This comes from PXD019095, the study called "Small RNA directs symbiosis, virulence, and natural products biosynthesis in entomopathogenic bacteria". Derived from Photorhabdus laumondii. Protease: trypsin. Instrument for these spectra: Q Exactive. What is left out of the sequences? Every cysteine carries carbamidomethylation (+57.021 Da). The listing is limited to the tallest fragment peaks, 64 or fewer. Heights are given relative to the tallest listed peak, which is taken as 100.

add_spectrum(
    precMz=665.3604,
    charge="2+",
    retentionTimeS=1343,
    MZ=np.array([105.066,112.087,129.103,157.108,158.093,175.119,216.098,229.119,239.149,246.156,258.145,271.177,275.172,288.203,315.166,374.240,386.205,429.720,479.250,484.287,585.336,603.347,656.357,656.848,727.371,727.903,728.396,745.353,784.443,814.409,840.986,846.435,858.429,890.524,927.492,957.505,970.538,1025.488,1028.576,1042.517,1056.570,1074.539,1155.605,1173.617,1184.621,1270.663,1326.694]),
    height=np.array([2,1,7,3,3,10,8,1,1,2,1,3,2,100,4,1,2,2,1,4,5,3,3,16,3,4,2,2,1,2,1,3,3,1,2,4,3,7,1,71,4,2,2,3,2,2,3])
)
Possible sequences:
1) RVVENESLDLR (0.99)
Modified residues: none; Molecular formula: C55H96N18O20; Calculated mass: 1328.7048 Da; Error: +1.1 ppm; Share of listed intensity explained: 80%; Bond coverage: 8 of 10; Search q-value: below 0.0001; Species: Photorhabdus laumondii; Order not shown by the fragments: V3-E4, N5-E6
Ions assigned:
112.09 immonium R-17
157.11 y1-18
158.09 y1-17
175.12 y1
229.12 internal VE
239.15 b2-17
271.18 y2-17
288.20 y2
386.21 y3-17
484.29 b4
585.34 y5-18
603.35 y5
656.36 precursor-18^2
656.85 precursor-17^2
727.37 b6
814.41 b7
846.44 y7
927.49 b8
1025.49 b9-17
1042.52 b9
1074.54 y9
1155.61 b10
1173.62 y10
Further peaks fit a co-eluting peptide: RDSGESIIVVQK, 2+, precursor 665.87. Ions: y2 275.17, y3 374.24, b7 745.35, b8 858.43, b9 957.51, b10 1056.57, b11 1184.62